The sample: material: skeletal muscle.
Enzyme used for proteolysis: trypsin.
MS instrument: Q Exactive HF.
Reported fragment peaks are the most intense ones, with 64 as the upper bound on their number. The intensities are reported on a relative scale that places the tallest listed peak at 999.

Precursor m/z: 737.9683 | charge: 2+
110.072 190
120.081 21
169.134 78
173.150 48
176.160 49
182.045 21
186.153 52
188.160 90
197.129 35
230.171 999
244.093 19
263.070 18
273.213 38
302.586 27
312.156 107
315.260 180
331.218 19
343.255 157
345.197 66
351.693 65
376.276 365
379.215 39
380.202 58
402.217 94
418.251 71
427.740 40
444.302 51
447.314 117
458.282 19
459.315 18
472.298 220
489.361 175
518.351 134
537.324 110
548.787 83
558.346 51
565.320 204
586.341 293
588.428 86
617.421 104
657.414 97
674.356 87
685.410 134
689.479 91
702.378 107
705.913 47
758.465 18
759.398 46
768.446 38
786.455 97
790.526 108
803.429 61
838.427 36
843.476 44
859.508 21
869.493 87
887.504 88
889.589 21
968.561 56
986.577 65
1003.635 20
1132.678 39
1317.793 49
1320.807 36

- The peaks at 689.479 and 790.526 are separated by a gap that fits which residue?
  Taking the difference yields 101.047, in agreement with threonine (T), residue mass 101.048.

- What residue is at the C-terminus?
  Lysine, symbol K.

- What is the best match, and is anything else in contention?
  (+229.16)-IENVTTVLK(+229.16) (99%)

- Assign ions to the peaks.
  whole tag	230.171
a1	315.260
b1	343.255
y1	376.276
a2	444.302
b2	472.298
y2	489.361
a3	558.346
b3	586.341
y3	588.428
a4	657.414
b4	685.410
y4	689.479
a5	758.465
b5-H2O	768.446
b5	786.455
y5	790.526
a6	859.508
b6-H2O	869.493
b6	887.504
y6	889.589
b7-H2O	968.561
b7	986.577
y7	1003.635
y8	1132.678

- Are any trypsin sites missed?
  Zero missed sites.

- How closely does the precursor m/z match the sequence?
  m/z calculated: 737.9659. Resulting error: +3.3 ppm.